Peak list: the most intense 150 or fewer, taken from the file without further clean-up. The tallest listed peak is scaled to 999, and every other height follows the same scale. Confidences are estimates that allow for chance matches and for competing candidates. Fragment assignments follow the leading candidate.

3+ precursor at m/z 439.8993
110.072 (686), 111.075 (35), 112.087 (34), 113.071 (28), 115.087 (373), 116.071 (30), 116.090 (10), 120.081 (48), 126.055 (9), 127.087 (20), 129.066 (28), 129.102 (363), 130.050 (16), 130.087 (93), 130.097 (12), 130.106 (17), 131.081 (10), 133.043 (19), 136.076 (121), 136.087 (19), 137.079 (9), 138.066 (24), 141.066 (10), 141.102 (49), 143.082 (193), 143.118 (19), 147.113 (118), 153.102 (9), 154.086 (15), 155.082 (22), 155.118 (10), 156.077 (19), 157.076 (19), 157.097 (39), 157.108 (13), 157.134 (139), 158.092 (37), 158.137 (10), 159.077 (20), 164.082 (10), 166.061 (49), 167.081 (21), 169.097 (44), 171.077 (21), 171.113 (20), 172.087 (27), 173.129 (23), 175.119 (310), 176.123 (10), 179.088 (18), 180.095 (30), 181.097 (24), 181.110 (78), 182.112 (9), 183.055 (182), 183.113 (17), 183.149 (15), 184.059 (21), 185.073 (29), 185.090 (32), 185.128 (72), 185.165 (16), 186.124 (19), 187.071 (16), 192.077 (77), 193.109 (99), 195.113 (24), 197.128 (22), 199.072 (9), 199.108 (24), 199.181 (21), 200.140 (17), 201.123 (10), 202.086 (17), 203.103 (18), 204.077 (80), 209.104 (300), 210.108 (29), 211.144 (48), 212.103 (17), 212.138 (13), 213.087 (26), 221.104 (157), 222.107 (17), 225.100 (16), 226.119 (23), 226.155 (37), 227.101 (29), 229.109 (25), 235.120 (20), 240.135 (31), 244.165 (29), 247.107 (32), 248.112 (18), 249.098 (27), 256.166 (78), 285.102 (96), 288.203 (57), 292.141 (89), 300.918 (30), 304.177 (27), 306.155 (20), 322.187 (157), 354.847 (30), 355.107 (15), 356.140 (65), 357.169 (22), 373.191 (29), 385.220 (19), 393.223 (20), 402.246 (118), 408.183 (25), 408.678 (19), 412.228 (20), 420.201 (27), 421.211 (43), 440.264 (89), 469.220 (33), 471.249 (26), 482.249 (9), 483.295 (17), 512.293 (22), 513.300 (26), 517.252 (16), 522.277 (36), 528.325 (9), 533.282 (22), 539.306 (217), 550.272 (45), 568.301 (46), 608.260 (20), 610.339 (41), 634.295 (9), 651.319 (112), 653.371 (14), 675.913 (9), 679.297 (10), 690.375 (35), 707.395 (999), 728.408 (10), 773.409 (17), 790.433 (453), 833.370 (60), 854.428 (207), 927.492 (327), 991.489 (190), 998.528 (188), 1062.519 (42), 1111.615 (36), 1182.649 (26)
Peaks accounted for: y1+ at 175.119, y2+ at 288.203, y3+ at 402.246, y4+ at 539.306, y5+ at 610.339, y6+ at 707.395, y7+ at 854.428, y8+ at 991.489, y9+ at 1062.519, y9+++ at 354.847, b2+ at 143.082, b3+ at 256.166, b6++ at 306.155, y1-H2O+ at 157.108, y1-NH3+ at 158.092, y3-NH3+ at 385.220, y4-NH3+ at 522.277, y7-CH4SO+ at 790.433, y8-CH4SO+ at 927.492, y9-CH4SO+ at 998.528, y10-CH4SO+ at 1111.615, y11-CH4SO+ at 1182.649, a2+ at 115.087, internal-PA-CO at 141.102, internal-AL-CO at 157.134, internal-PA at 169.097, internal-AH-CO at 181.110, internal-AL at 185.128, internal-AH at 209.104, internal-HM[+15.9949] at 285.102, internal-LAH at 322.187, internal-AHM[+15.9949] at 356.140, internal-ALAH at 393.223, internal-PAHN at 420.201, internal-LAHM[+15.9949] at 469.220, internal-PAHNI at 533.282, imm H at 110.072, imm R-NH3 at 112.087, imm H isotope at 111.075, a2+ isotope at 116.090, internal-AL-CO isotope at 158.137, y1+ isotope at 176.123, internal-AH-CO isotope at 182.112, internal-AH isotope at 210.108
Hits:
1. AALAHM[+15.9949]PAHNIR 99%
Modified residues: oxidation on M6; Elemental formula: C56H92N20O15S; Theoretical neutral mass: 1316.6772 Da; Share of listed intensity explained: 62%; Bonds covered: 10 of 11; Observed mass: 1316.676 Da; Order taken from the database: none

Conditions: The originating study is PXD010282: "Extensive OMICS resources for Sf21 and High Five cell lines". The study covers Spodoptera frugiperda and Trichoplusia ni. The sample: strain: Sf21; material: cells; extract: tryptic peptides, high pH reversed-phase prefractionated; method: MaxQuant Andromeda peak list, HCD FTMS. Cleaved with trypsin. Fragment peaks have been charge-reduced to 1+ wherever their charge could be determined.